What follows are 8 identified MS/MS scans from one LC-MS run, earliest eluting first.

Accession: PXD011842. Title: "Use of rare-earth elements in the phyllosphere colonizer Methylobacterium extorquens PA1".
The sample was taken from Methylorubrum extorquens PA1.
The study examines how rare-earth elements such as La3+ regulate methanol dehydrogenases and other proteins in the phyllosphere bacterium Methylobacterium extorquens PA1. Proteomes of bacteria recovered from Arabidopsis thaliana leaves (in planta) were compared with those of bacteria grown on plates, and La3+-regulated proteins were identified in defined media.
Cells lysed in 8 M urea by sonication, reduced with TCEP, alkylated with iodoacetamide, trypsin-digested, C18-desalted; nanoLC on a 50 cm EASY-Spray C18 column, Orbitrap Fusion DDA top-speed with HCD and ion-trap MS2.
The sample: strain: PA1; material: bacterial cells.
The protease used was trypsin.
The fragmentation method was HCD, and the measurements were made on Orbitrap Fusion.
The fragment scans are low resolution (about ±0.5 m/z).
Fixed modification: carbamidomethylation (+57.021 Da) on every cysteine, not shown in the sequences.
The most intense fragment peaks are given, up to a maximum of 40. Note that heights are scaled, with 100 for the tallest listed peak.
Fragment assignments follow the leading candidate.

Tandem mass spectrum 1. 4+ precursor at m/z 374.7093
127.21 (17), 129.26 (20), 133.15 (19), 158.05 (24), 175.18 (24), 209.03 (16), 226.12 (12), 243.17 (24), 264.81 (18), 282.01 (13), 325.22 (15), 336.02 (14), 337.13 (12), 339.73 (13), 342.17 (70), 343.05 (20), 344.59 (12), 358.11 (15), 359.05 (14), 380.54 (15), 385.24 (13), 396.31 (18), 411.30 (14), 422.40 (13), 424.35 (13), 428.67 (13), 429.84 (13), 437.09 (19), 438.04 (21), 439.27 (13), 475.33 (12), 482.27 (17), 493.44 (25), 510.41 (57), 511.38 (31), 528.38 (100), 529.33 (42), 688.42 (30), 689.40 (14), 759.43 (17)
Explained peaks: [(175.18, "y1 +R"), (528.38, "y4 +PQK"), (264.81, "y4^2+"), (688.42, "y5 +C"), (759.43, "y6 +A"), (380.54, "y6^2+"), (243.17, "b2 +NK"), (342.17, "b3 +V"), (226.12, "b2-17"), (325.22, "b3-17"), (411.30, "a4"), (510.41, "b5 or y4-18"), (689.40, "y5 13C")]
Match: NKVPALNACPQKR
Confidence: 99%
Theoretical neutral mass: 1494.8089 Da
Share of listed intensity explained: 47%
Backbone bonds with an ion: 6 of 12
Source protein: Small ribosomal subunit protein uS12 (rpsL, A9W4P6)
Observed mass: 1494.808 Da

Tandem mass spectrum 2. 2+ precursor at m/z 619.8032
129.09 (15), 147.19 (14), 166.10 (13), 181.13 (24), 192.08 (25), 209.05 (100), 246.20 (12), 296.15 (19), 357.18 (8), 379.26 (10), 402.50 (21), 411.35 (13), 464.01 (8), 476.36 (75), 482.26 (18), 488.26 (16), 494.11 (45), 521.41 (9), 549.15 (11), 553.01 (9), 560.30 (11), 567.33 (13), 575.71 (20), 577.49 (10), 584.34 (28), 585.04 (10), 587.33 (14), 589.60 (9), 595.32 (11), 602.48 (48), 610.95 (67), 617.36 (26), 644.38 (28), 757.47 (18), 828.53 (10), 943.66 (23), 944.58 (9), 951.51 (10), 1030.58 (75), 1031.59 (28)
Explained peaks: [(147.19, "y1 +K"), (246.20, "y2 +V"), (587.33, "y5 +PDE"), (644.38, "y6 +G"), (757.47, "y7 +L"), (379.26, "y7^2+"), (828.53, "y8 +A"), (943.66, "y9 +D"), (1030.58, "y10 +S"), (584.34, "y11^2+ +H"), (209.05, "b2 +AH"), (296.15, "b3 +S"), (411.35, "b4 +D"), (482.26, "b5 +A"), (595.32, "b6 +L"), (129.09, "y1-18"), (357.18, "y3-18"), (181.13, "a2"), (567.33, "a6"), (610.95, "parent-18^2+"), (944.58, "y9 13C"), (1031.59, "y10 13C")]
Match: AHSDALGPDEVK
Confidence: 99%
Theoretical neutral mass: 1237.5939 Da
Share of listed intensity explained: 60%
Backbone bonds with an ion: 9 of 11
Source protein: Transketolase (tkt, A0AAX3WE77)
Observed mass: 1237.592 Da

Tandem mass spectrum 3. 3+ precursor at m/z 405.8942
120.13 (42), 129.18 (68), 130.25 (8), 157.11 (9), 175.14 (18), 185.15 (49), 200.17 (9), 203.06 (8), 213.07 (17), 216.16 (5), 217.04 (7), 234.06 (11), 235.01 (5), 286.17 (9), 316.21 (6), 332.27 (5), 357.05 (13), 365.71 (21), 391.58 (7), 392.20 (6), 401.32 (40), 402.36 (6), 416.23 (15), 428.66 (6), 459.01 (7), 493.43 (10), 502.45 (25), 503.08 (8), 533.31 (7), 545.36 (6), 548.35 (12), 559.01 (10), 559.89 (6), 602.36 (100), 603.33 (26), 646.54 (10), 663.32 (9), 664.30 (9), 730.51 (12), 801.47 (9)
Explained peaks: [(175.14, "y1 +R"), (416.23, "y3 +IQ"), (545.36, "y4 +E"), (602.36, "y5 +G"), (730.51, "y6 +K"), (365.71, "y6^2+"), (801.47, "y7 +A"), (401.32, "y7^2+"), (459.01, "y8^2+ +D"), (502.45, "y9^2+ +S"), (559.01, "y10^2+ +L"), (213.07, "b2 +VL"), (157.11, "y1-18"), (286.17, "y2-17"), (493.43, "y9-18^2+"), (185.15, "a2"), (603.33, "y5 13C")]
Match: VLSDAKGEIQR
Confidence: 99%
Theoretical neutral mass: 1214.6619 Da
Share of listed intensity explained: 58%
Backbone bonds with an ion: 9 of 10
Source protein: methylmalonate-semialdehyde dehydrogenase (CoA acylating) (KEC54_07210, A0AAX3WID3)
Observed mass: 1214.661 Da

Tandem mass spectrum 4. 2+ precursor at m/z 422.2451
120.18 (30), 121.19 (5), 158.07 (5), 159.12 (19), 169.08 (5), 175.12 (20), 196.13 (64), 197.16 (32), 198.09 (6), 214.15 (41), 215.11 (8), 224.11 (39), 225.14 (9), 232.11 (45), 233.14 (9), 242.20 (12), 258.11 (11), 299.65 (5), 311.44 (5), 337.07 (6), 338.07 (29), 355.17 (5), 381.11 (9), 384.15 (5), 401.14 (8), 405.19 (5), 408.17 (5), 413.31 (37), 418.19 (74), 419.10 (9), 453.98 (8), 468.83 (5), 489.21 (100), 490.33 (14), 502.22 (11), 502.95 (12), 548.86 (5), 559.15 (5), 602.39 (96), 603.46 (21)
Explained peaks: [(175.12, "y1 +R"), (232.11, "y2 +G"), (418.19, "y3 +W"), (489.21, "y4 +A"), (602.39, "y5 +L"), (242.20, "b2 +QL"), (355.17, "b3 +L"), (158.07, "y1-17"), (401.14, "y3-17"), (224.11, "b2-18"), (337.07, "b3-18"), (338.07, "b3-17"), (408.17, "b4-18"), (214.15, "a2"), (413.31, "parent-18^2+"), (159.12, "immonium W"), (419.10, "y3 13C"), (490.33, "y4 13C"), (603.46, "y5 13C")]
Match: QLLAWGR
Confidence: 99%
Theoretical neutral mass: 842.4763 Da
Share of listed intensity explained: 70%
Backbone bonds with an ion: 5 of 6
Observed mass: 842.476 Da

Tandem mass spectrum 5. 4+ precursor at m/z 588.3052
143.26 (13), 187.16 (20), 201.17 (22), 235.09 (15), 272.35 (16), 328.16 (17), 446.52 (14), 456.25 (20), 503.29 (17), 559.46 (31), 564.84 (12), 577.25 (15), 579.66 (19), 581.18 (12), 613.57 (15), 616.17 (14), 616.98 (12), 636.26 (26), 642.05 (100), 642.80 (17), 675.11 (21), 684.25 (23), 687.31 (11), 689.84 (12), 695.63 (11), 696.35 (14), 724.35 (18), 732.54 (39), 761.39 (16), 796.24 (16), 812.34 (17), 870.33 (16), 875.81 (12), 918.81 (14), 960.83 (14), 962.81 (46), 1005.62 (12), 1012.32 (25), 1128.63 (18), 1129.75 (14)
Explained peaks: [(446.52, "y4"), (559.46, "y5 +L"), (1128.63, "y10"), (564.84, "y10^2+"), (684.25, "y12^2+ +HT"), (732.54, "y13^2+ +P"), (812.34, "y14^2+ +C"), (918.81, "y16^2+ +VN"), (962.81, "y17^2+ +S"), (642.05, "y17^3+"), (1012.32, "y18^2+ +V"), (328.16, "b3 +VDI"), (187.16, "a2"), (675.11, "y12-18^2+ or y18^3+"), (1129.75, "y10 13C")]
Match: VDIVSVNCPHTPATYHLLSAR
Confidence: 99%
Theoretical neutral mass: 2349.1899 Da
Share of listed intensity explained: 51%
Backbone bonds with an ion: 9 of 20
Source protein: D-glycerate dehydrogenase (BK022_06510, A0A1S1P7U0)
Observed mass: 2349.192 Da

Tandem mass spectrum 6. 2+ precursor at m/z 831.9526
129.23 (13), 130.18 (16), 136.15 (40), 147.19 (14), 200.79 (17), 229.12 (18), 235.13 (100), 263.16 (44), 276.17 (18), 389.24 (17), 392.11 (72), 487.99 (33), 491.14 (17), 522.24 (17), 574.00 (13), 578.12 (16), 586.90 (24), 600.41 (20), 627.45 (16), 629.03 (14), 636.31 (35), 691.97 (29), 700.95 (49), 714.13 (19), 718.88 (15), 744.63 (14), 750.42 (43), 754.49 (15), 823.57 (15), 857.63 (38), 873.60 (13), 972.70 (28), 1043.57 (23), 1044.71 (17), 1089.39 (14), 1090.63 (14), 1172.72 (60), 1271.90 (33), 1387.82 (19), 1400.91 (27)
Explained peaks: [(147.19, "y1 +K"), (276.17, "y2 +E"), (389.24, "y3 +L"), (744.63, "y6 +KQV"), (857.63, "y7 +L"), (972.70, "y8 +D"), (1043.57, "y9 +A"), (522.24, "y9^2+"), (1172.72, "y10 +E"), (586.90, "y10^2+"), (1271.90, "y11 +V"), (636.31, "y11^2+"), (1400.91, "y12 +E"), (700.95, "y12^2+"), (750.42, "y13^2+ +V"), (263.16, "b2 +YV"), (392.11, "b3 +E"), (491.14, "b4 +V"), (1387.82, "b12"), (129.23, "y1-18"), (130.18, "y1-17"), (578.12, "y10-18^2+"), (627.45, "y11-18^2+"), (691.97, "y12-18^2+"), (235.13, "a2"), (1044.71, "y9 13C")]
Match: YVEVEADLKQVLEK
Confidence: 99%
Theoretical neutral mass: 1661.8876 Da
Share of listed intensity explained: 76%
Backbone bonds with an ion: 11 of 13
Observed mass: 1661.891 Da

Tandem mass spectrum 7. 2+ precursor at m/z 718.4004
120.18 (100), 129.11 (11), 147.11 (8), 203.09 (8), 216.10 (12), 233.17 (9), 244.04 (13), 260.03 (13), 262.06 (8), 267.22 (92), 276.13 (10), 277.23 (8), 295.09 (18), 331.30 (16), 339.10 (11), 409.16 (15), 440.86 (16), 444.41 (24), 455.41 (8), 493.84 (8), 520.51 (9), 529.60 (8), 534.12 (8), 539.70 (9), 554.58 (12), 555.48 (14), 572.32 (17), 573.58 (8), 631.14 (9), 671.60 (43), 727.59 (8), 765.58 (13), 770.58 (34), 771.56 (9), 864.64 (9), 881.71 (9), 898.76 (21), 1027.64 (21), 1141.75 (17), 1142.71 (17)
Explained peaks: [(147.11, "y1 +K"), (260.03, "y2 +L"), (331.30, "y3 +A"), (444.41, "y4 +I"), (572.32, "y5 +Q"), (671.60, "y6 +V"), (770.58, "y7 +V"), (898.76, "y8 +Q"), (1027.64, "y9 +E"), (1141.75, "y10 +N"), (295.09, "b2 +FF"), (409.16, "b3 +N"), (765.58, "b6 +EQV"), (864.64, "b7 +V"), (129.11, "y1-18"), (555.48, "y5-17"), (267.22, "a2"), (771.56, "y7 13C")]
Match: FFNEQVVQIALK
Confidence: 99%
Theoretical neutral mass: 1434.7871 Da
Share of listed intensity explained: 56%
Backbone bonds with an ion: 10 of 11
Observed mass: 1434.786 Da

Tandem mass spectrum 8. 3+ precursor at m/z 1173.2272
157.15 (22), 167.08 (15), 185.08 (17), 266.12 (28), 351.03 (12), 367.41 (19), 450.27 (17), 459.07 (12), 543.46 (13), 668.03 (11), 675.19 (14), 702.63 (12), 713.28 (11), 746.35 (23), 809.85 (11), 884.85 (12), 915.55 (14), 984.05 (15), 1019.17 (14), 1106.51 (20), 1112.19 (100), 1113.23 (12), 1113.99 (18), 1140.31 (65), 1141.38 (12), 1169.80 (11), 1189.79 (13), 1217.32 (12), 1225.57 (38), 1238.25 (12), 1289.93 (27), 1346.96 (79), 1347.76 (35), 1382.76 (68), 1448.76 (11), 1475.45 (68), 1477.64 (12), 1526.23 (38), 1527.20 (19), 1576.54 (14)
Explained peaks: [(746.35, "y13^2+"), (1019.17, "y18^2+"), (1140.31, "y20^2+ +LE"), (1189.79, "y21^2+ +V"), (1225.57, "y22^2+ +A"), (1289.93, "y23^2+ +E"), (1346.96, "y24^2+ +N"), (1475.45, "y26^2+ +WA"), (1112.19, "y30^3+"), (185.08, "b2 +LA"), (167.08, "b2-18"), (450.27, "b5-18"), (157.15, "a2 or y1-18")]
Match: LAPSVTWANEAVLEAQCADGEWSAATETVERR
Confidence: 90%
Theoretical neutral mass: 3516.6580 Da
Share of listed intensity explained: 51%
Backbone bonds with an ion: 9 of 31
Observed mass: 3516.660 Da